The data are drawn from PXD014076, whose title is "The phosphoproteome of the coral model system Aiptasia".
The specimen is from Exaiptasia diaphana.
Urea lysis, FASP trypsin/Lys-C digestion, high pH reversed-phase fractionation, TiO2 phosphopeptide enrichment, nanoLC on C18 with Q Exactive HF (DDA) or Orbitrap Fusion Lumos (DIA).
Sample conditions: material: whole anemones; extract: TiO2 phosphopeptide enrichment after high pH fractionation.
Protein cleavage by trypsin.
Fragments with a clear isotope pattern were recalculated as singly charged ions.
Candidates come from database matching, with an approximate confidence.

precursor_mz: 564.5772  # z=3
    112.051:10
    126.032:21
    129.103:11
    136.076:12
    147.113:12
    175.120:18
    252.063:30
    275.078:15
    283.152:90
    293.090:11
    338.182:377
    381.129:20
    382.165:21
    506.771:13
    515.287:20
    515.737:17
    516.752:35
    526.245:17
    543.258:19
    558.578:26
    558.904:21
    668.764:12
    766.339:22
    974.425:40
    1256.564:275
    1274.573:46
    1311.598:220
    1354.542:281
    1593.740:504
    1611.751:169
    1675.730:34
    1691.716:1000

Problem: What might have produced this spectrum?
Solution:
- RGS[+79.9663]PERYPESDYR, probability 99%

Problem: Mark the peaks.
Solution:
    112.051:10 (?)
    126.032:21 (?)
    129.103:11 (?)
    136.076:12 (imm. Y)
    147.113:12 (?)
    175.120:18 (y1)
    252.063:30 (?)
    275.078:15 (?)
    283.152:90 (b3-H3PO4)
    293.090:11 (?)
    338.182:377 (y2)
    381.129:20 (b3)
    382.165:21 (b6++)
    506.771:13 (?)
    515.287:20 (?)
    515.737:17 (?)
    516.752:35 (?)
    526.245:17 (?)
    543.258:19 (y8++)
    558.578:26 (precursor-H2O+++)
    558.904:21 (precursor-NH3+++)
    668.764:12 (b11-H2O++)
    766.339:22 (y6)
    974.425:40 (?)
    1256.564:275 (b11-H3PO4)
    1274.573:46 (?)
    1311.598:220 (y10)
    1354.542:281 (b11)
    1593.740:504 (?)
    1611.751:169 (?)
    1675.730:34 (?)
    1691.716:1000 (precursor)

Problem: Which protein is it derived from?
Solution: YLP motif-containing protein 1 (A0A913XLM3), residues 1107 to 1119 (not unique: other genes encoding it, 1).